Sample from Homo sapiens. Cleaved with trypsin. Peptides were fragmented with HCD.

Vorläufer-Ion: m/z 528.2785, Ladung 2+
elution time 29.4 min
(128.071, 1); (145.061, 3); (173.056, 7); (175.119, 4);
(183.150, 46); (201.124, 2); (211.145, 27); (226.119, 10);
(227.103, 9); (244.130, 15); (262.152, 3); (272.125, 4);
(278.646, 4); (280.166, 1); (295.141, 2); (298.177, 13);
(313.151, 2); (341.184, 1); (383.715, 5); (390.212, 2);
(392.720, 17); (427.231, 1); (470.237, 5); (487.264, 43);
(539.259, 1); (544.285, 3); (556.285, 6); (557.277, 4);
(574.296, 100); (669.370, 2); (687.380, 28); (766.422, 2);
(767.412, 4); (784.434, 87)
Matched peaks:
145.06	a2+
173.06	b2+
175.12	y1+
183.15	int PL-CO
201.12	int LS
211.15	int PL
226.12	int PQ
244.13	a3+
262.15	y2+
272.13	b3+
278.65	y5-H2O++
280.17	int PLS-H2O
295.14	int SPQ-H2O
298.18	int PLS
313.15	int SPQ
383.72	y7-H2O++
390.21	y3+
392.72	y7++
470.24	y4-NH3+
487.26	y4+
556.29	y5-H2O+
574.30	y5+
669.37	y6-H2O+
687.38	y6+
766.42	y7-H2O+
767.41	y7-NH3+
784.43	y7+
Shortlist:
1. N(deam)GVPLSPQSR, 0.99
Mods: deamidation on N1
Formula: C44H74N14O16
Calculated monoisotopic mass: 1054.5407 Da
Precursor mass error: +1.6 ppm
Explained intensity: 95%
From protein: Contactin-5 (CNTN5, O94779)
Protein positions: 426-435
Taxon: Homo sapiens
Observed mass: 1054.542 Da